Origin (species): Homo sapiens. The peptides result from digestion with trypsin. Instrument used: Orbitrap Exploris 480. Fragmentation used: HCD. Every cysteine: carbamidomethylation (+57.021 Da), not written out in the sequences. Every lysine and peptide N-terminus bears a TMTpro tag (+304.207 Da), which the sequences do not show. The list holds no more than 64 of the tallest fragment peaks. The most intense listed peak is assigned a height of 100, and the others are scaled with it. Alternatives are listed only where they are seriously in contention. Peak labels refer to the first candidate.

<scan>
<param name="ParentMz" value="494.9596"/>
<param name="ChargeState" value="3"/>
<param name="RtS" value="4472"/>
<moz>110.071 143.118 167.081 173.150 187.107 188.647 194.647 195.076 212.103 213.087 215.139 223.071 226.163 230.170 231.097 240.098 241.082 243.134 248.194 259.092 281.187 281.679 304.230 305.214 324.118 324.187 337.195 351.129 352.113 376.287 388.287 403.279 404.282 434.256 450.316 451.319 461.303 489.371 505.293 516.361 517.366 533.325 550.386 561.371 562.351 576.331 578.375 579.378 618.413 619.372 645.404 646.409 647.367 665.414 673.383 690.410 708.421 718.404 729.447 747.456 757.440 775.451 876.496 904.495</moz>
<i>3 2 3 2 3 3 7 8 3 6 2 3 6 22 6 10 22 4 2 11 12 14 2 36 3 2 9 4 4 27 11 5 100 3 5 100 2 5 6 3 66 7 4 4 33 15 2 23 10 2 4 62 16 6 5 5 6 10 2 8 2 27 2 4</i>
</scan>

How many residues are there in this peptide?
It contains 7 residues.

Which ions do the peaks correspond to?
m/z 451.32: y1
m/z 404.28: b1
m/z 517.37: b2
m/z 646.41: b3
m/z 305.21: intact tag
m/z 562.35: y2-NH3
m/z 775.45: b4
m/z 376.29: a1
m/z 579.38: y2
m/z 241.08: int(EE-H2O)
m/z 281.68: y2-NH3 2+
m/z 259.09: int(EE)
m/z 618.41: a3
m/z 747.46: a4
m/z 226.16: y1 2+
m/z 708.42: y3
m/z 231.10: int(EE-CO)
m/z 690.41: y3-H2O
m/z 489.37: a2
m/z 243.13: int(LE)
m/z 561.37: y2-H2O
m/z 904.50: b5
m/z 757.44: b4-H2O
m/z 876.50: a5
m/z 215.14: int(LE-CO)

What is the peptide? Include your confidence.
VLEEEQK
Probability correct: 0.98

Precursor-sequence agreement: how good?
The theoretical value, m/z 494.9602, yields a relative error of -1.1 ppm.